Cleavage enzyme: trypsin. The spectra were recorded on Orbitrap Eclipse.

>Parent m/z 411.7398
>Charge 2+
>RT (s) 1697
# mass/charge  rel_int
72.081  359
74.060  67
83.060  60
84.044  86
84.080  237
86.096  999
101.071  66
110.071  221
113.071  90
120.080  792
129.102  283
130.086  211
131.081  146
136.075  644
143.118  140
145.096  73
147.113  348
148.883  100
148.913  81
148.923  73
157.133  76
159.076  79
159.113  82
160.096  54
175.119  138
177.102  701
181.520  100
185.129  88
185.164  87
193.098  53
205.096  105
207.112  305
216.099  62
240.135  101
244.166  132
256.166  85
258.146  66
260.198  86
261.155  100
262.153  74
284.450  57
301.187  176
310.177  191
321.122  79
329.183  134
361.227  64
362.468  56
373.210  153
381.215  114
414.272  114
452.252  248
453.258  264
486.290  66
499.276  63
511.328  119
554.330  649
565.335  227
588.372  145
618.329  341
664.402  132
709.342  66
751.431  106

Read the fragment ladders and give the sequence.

The precursor ion (m/z 411.7398, charge 2+) has a neutral mass of 821.465 Da.

For the y series, read from the C-terminus and start from water plus a proton (19.018):
y1 147.113: +128.095 = K
y2 310.177: +163.064 = Y
y3 381.215: +71.038 = A
y4 452.252: +71.037 = A
y5 565.335: +113.083 = L/I
y6 664.402: +99.067 = V
y7 751.431: +87.029 = S
Gap between the last y ion and the whole peptide (MH+): 71.04 = A

b series, read from the N-terminus, beginning at a proton (1.007):
b2 159.076: +158.069 = tentatively A + S, or G + T, order unknown
b3 258.146: +99.070 = V

The assignment is ASVLAAYK, and calculation gives its mass as 821.465 Da. These steps cannot tell L from I.

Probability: 0.99
Annotation: 72.08: imm V; 84.08: imm K-NH3; 86.10: imm L/I; 129.10: y(1)-H2O; 130.09: y(1)-NH3; 131.08: a(2); 136.08: imm Y; 147.11: y(1); 159.08: b(2); 240.14: b(3)-H2O; 256.17: LAA internal; 258.15: b(3); 310.18: y(2); 381.22: y(3); 452.25: y(4); 565.34: y(5); 664.40: y(6); 751.43: y(7)